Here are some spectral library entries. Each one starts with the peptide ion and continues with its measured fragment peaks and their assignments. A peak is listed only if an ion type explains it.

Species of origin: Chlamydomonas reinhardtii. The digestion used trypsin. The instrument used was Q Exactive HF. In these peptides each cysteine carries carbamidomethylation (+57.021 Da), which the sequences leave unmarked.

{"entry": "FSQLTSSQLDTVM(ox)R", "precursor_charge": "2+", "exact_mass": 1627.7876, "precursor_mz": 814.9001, "MZ": [101.071, 120.081, 175.119, 235.107, 329.180, 345.154, 363.166, 476.247, 522.269, 573.297, 637.297, 750.373, 901.473, 965.460, 988.504, 1052.498, 1089.553, 1153.540], "height": [3, 3, 3, 2, 2, 8, 5, 6, 6, 8, 7, 20, 18, 11, 71, 47, 100, 41], "label": ["Imm-Q", "Imm-F", "y1", "b2", "int SQL", "b3-H2O", "b3", "b4", "y4", "y5-CH4SO", "y5", "y6", "y8-CH4SO", "y8", "y9-CH4SO", "y9", "y10-CH4SO", "y10"]}
Probability correct: 99%

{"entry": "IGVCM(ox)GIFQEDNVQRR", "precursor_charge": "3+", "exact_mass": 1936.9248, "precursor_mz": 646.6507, "MZ": [120.081, 171.113, 175.119, 270.180, 318.145, 655.353, 672.385, 1191.589, 1304.659, 1361.694, 1444.728, 1508.719, 1604.756, 1668.756, 1760.849], "height": [3, 3, 5, 2, 1, 6, 23, 26, 10, 73, 52, 21, 92, 31, 100], "label": ["Imm-F", "b2", "y1", "b3", "int M(ox)GI", "y5-NH3", "y5", "y9", "y10", "y11", "y12-CH4SO", "y12", "y13-CH4SO", "y13", "y15-CH4SO"]}
Probability correct: 99%